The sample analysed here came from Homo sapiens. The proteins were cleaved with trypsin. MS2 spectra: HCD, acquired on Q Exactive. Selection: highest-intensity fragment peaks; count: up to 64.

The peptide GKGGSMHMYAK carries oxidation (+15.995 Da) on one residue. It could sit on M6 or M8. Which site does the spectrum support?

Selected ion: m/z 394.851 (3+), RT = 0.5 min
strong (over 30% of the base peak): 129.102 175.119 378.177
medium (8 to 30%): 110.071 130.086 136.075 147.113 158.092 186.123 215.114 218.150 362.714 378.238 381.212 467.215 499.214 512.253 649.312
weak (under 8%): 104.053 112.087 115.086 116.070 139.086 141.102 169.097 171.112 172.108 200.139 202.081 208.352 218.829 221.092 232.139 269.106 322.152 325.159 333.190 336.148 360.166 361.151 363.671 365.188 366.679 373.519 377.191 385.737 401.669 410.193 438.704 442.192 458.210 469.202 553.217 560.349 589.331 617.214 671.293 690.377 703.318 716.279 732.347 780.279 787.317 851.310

The fragment evidence, y5++ at 325.159, y4 at 512.253 and y5 at 649.312, agrees with M6 but not with M8. So it is M6: GKGGSM[+15.9949]HMYAK.

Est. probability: 99%
Explained peaks: imm M (104.05) | imm H (110.07) | y1-H2O (129.10) | y1-NH3 (130.09) | imm Y (136.08) | y1 (147.11) | b2-NH3 (169.10) | b2 (186.12) | y2-H2O (200.14) | int(GGS) (202.08) | y2 (218.15) | y5++ (325.16) | b7++ (336.15) | precursor-CH4SO+++ (373.52) | y3 (381.21) | b8++ (401.67) | y7-CH4SO++ (410.19) | y7++ (442.19) | y9-CH4SO++ (467.22) | y9++ (499.21) | y4 (512.25) | y5 (649.31) | b7 (671.29) | y6-CH4SO (732.35)